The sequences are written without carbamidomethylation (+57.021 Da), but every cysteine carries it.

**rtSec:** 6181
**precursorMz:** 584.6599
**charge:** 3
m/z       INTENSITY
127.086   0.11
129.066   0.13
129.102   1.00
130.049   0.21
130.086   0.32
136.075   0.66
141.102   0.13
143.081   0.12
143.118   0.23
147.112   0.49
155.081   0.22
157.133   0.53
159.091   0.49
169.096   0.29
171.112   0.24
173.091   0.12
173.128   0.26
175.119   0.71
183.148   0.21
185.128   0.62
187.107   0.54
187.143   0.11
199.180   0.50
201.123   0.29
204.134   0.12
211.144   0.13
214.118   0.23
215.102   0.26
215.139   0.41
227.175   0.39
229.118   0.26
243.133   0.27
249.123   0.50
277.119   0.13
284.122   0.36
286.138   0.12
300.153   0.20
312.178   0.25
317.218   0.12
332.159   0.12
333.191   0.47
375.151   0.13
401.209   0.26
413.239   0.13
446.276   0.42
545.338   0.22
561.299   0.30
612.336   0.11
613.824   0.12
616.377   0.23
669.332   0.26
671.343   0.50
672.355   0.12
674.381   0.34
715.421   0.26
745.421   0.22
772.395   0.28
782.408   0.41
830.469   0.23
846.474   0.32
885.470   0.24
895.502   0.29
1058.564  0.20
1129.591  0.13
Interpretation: LALLDPAYLLEVEHR (near certain, 99%)
Chemical formula: C81H130N20O23 | Calculated monoisotopic mass: 1750.9618 Da | Mass error: -2.2 ppm | Intensity explained: 28% | Backbone bonds with an ion: 10 of 14 | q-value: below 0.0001 | From protein: Protein xylosyltransferase (PANT1444_LOCUS19463, A0A7S0NES4) | Neutral mass: 1750.958 Da
Identified fragments:
136.075  immonium Y
157.133  a2
175.119  y1
185.128  b2
284.122  int(DPA)
312.178  y2
332.159  int(PAY)
413.239  int(ALLD)
613.824  y10++
669.332  y5
671.343  y11++
782.408  y6
895.502  y7
1058.564  y8
1129.591  y9

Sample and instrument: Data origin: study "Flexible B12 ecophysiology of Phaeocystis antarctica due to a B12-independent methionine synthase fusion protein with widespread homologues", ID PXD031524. Taxon: Phaeocystis antarctica. Digest: trypsin. The instrument was Q Exactive.